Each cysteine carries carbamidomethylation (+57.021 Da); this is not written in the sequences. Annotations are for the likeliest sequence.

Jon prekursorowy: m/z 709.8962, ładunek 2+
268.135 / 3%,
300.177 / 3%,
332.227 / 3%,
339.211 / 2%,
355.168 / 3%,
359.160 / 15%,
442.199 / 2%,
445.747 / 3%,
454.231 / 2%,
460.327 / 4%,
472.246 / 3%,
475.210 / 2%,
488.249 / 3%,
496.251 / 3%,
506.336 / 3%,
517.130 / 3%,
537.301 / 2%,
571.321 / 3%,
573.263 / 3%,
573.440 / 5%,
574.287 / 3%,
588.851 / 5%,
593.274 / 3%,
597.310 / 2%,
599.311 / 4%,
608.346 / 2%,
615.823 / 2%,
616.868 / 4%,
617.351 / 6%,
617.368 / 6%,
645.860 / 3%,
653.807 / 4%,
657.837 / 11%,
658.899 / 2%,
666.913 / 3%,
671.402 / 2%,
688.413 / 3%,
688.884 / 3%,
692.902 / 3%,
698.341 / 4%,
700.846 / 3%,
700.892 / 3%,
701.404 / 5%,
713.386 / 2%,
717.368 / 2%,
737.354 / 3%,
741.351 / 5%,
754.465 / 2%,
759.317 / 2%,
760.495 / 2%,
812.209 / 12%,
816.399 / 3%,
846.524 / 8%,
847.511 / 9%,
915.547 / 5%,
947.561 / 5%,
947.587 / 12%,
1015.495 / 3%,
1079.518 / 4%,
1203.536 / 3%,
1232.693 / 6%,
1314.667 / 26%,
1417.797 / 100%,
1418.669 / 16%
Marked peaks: 332.227 (y3); 460.327 (y4); 846.524 (y8); 947.561 (y9); 1232.693 (y12); 359.160 (b4); 472.246 (b5); 671.402 (y6-NH3); 608.346 (y12-NH3++); 454.231 (b5-H2O); 700.892 (precursor-H2O++)
Top hit: SVGDLTSADLKGKK
P(correct): 90%
Modified residues: none
Molecular formula: C60H107N17O22
Monoisotopic mass: 1417.7777 Da
Error: +0.1 ppm
Bond coverage: 6 of 13
Protein: Phosphoglycerate kinase 1, chloroplastic (PGK1, Q9LD57)
Location: 81-94
Protein's organism: Arabidopsis thaliana
Measured neutral mass: 1417.778 Da

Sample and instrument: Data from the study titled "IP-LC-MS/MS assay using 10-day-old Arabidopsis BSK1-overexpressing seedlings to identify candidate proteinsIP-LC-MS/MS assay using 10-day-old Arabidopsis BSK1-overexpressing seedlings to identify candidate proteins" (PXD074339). The biological source of the sample is Arabidopsis thaliana. Sample details: material: seedlings; time: 10 days; extract: anti-GFP immunoprecipitation. Digestion of the proteins employed trypsin. Mass spectrometer: timsTOF Pro. Fragmentation method: CID.